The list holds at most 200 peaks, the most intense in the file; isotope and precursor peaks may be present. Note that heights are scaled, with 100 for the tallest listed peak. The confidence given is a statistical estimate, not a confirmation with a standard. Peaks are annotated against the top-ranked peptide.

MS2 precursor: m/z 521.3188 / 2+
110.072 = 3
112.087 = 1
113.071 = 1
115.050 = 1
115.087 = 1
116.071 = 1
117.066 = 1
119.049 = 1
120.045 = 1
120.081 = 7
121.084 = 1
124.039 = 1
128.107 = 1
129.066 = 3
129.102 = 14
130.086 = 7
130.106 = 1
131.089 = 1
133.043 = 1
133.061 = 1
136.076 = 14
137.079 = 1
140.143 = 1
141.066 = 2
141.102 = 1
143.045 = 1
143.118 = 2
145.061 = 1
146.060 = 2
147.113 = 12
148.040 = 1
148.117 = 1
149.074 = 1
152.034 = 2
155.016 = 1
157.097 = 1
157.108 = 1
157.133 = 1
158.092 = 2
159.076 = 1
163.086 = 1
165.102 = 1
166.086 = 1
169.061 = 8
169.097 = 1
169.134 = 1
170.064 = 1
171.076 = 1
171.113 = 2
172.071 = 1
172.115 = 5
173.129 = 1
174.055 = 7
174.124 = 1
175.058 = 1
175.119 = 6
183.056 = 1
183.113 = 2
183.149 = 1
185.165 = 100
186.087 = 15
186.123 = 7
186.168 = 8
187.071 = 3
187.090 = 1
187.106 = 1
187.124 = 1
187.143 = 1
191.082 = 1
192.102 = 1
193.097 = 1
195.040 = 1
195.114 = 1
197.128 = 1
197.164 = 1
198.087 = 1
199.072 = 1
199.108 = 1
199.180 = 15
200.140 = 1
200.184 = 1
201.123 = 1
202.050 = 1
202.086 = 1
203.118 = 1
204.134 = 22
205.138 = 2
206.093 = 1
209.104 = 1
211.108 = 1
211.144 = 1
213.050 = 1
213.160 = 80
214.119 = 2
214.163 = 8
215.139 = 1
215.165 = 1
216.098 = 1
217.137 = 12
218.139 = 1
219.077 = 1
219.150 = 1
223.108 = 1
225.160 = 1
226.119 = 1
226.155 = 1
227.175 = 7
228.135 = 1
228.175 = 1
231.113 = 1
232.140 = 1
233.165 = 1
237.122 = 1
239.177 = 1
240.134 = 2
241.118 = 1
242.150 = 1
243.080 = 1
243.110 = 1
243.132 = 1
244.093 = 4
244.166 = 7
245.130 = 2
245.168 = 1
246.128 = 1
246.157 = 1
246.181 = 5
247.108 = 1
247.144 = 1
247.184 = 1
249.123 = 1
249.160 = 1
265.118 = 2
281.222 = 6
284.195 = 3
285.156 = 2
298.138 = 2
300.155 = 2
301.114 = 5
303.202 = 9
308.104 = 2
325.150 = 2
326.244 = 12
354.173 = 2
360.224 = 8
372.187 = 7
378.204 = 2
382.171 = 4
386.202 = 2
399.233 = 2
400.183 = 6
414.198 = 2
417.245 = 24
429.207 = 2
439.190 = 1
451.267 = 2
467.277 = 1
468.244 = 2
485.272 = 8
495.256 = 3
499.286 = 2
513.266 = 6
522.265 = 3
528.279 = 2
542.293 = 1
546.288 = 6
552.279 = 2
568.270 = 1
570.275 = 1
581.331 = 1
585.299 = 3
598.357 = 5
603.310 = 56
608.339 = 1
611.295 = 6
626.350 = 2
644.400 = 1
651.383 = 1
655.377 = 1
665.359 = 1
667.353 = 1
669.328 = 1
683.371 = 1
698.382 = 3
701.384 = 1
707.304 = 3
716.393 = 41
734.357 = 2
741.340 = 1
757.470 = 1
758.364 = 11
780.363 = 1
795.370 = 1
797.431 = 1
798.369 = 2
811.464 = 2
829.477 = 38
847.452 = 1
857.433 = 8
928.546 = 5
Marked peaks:
y1: 147.113
y2: 204.134
y3: 303.202
y4: 360.224
y5: 417.245
y6: 546.288
y7: 603.310
y8: 716.393
y9: 829.477
y10: 928.546
b2: 213.160
b3: 326.244
y1-H2O: 129.102
y1-NH3: 130.086
y2-H2O: 186.123
y2-NH3: 187.106
y6-H2O: 528.279
y7-H2O: 585.299
y8-H2O: 698.382
y9-H2O: 811.464
a2: 185.165
internal GG: 115.050
internal LG-CO: 143.118
internal GV: 157.097
internal GE-CO: 159.076
internal GE-H2O: 169.061
internal LG: 171.113
internal GE: 187.071
internal IL-CO: 199.180
internal GGV: 214.119
internal IL: 227.175
internal GEG: 244.093
internal ILG: 284.195
internal LGE: 300.155
internal GEGG: 301.114
y1-H2O 13C: 130.106
y1-NH3 13C: 131.089
y1 13C: 148.117
internal GE-H2O 13C: 170.064
a2 13C: 186.168
internal IL-CO 13C: 200.184
y2 13C: 205.138
b2 13C: 214.163
b2 13C2: 215.165
ID: IVILGEGGVGK [confident]
Theoretical neutral mass: 1040.6230 Da; Matched intensity: 67%; Bonds covered: 10 of 10; Measured neutral mass: 1040.623 Da

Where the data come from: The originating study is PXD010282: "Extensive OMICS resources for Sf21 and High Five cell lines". The study covers Spodoptera frugiperda and Trichoplusia ni. Recorded for this sample: strain: Sf21; material: cells; extract: tryptic peptides, high pH reversed-phase prefractionated; method: MaxQuant Andromeda peak list, HCD FTMS. The peptides result from digestion with trypsin. Multiply charged fragments may be listed at their singly charged m/z, since the data were charge-deconvoluted.